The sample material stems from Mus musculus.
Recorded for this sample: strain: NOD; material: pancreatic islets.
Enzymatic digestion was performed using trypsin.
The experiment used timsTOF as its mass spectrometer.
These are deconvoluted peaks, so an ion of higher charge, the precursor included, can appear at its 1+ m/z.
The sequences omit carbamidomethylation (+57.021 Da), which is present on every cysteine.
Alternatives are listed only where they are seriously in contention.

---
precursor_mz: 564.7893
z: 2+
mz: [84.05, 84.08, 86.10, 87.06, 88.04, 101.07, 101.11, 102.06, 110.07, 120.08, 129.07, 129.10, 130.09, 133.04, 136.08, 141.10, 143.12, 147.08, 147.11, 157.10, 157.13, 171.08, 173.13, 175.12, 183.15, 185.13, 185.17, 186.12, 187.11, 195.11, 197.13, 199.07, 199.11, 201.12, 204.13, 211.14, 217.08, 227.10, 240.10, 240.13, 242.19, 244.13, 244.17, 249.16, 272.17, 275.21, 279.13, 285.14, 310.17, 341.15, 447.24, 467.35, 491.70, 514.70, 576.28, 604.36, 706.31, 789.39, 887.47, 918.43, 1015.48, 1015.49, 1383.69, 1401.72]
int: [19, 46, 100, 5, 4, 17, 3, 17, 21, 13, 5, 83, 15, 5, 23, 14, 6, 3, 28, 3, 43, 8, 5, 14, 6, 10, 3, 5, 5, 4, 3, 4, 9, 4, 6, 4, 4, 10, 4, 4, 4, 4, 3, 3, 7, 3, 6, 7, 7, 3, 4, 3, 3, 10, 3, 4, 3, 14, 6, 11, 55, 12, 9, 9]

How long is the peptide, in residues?
9 residues in total.

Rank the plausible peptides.
IPENVEHYK (confidence 0.99)

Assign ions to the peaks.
{"imm. E-H2O": 84.05, "imm. K-NH3": 84.08, "imm. L/I": 86.10, "imm. N": 87.06, "imm. K": 101.11, "imm. E": 102.06, "imm. H": 110.07, "y1-H2O": 129.10, "y1-NH3": 130.09, "imm. Y": 136.08, "y1": 147.11, "a2": 183.15, "b2": 211.14, "y2": 310.17, "PEN internal": 341.15, "y3": 447.24, "y4": 576.28, "PENVEH internal": 706.31, "y6": 789.39, "y7": 918.43, "y8": 1015.48}

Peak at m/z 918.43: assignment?
The peak at m/z 918.43 comes from y7, that is, the last 7 residues (ENVEHYK), charge 1+.